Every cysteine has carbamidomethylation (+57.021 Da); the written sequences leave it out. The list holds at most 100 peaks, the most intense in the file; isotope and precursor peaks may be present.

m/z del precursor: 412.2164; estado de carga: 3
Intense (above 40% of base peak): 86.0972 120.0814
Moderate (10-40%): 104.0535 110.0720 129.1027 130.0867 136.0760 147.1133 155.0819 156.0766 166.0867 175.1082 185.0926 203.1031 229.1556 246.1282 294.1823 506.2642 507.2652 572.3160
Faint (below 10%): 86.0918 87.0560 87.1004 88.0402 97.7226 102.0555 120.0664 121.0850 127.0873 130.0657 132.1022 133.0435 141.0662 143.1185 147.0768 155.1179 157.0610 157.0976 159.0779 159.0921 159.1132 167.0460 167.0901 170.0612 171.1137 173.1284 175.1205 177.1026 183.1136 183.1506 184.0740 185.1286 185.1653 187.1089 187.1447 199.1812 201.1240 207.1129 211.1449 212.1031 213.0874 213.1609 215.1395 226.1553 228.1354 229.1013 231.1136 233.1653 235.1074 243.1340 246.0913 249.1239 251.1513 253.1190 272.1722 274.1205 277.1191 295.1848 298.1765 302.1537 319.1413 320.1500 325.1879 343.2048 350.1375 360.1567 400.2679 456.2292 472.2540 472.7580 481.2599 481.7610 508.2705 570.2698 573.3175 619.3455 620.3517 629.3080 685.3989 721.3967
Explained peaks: 86.0972: imm. L/I | 87.1004: imm. L/I iso1 | 88.0402: imm. D | 102.0555: imm. E | 120.0814: imm. F | 121.0850: imm. F iso1 | 133.0435: a1 | 175.1205: y1 | 246.1282: a2 | 272.1722: y2 | 274.1205: b2 | 343.2048: y6^2 | 400.2679: y3 | 472.2540: y8-H2O^2 | 472.7580: y8-H2O^2 iso1 | 481.2599: y8^2 | 481.7610: y8^2 iso1 | 572.3160: y5 | 573.3175: y5 iso1 | 685.3989: y6
Possible peptides: {"CLEFLGDKPR": "probable"}
Mods: only the fixed ones
Monoisotopic mass: 1233.6176 Da
Precursor mass error: +7.9 ppm
Bonds covered: 6 of 9
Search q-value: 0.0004
Source protein: Protein kinase domain-containing protein (NEMVEDRAFT_v1g205307, A7S1E1)
Residues: 108-117
Species: Nematostella vectensis

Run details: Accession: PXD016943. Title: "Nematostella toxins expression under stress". The origin of the sample is Nematostella vectensis. Experimental condition: material: whole polyps (3 females pooled); strain: North Carolina population; treatment: control (20 °C, normal conditions). Proteins were proteolysed with trypsin. The measurements used Q Exactive as the mass spectrometer and HCD for fragmentation.